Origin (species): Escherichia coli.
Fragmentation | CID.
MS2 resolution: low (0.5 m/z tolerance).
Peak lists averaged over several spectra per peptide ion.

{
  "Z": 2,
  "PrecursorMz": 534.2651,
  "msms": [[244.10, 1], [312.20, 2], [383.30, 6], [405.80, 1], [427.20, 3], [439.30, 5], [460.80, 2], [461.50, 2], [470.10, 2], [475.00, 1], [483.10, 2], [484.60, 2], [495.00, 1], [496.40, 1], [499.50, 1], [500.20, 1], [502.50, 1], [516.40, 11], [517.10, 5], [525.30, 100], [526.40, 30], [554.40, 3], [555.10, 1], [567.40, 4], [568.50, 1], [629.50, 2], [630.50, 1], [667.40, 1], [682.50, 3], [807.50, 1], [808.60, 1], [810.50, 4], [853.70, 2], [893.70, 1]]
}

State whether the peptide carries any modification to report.
None.

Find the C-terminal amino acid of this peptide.
Arginine, i.e. R.

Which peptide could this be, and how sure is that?
EQQDALAHR (99%)

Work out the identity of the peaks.
  312.20 y2
  383.30 y3
  567.40 y5
  682.50 y6
  810.50 y7
  470.10 y8^2+
  554.40 b5-H2O
  525.30 precursor-H2O^2+
  568.50 y5 M+1

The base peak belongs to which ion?
For m/z 525.30, the assignment is precursor-H2O^2+: the whole peptide after loss of water.

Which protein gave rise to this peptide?
3-ketoacyl-CoA thiolase FadI (fadI, P76503), residues 200 to 208.